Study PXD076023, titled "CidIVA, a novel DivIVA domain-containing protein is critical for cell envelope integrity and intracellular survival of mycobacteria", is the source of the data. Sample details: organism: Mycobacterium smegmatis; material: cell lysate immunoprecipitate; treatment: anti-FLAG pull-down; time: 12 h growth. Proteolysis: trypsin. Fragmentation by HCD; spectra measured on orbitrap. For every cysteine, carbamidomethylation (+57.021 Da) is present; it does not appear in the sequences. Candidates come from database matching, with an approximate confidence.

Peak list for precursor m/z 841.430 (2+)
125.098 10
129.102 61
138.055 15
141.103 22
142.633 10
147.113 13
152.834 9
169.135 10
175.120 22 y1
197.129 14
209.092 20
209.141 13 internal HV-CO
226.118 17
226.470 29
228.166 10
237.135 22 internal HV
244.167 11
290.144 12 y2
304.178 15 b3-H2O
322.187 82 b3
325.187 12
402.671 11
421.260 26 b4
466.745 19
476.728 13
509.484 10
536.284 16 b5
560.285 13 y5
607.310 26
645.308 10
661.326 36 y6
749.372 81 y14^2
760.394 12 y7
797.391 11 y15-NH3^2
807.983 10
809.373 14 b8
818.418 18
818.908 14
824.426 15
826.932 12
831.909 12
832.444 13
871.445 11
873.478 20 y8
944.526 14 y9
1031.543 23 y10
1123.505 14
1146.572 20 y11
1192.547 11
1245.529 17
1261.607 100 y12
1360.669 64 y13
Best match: ALHVDDSALVTGVNDR (0.99)
Molecular formula: C70H116N22O26; Calculated monoisotopic mass: 1680.8431 Da; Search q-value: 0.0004; Precursor neutral mass: 1680.845 Da; Residues whose order the peaks leave open: A1-L2, G12-N14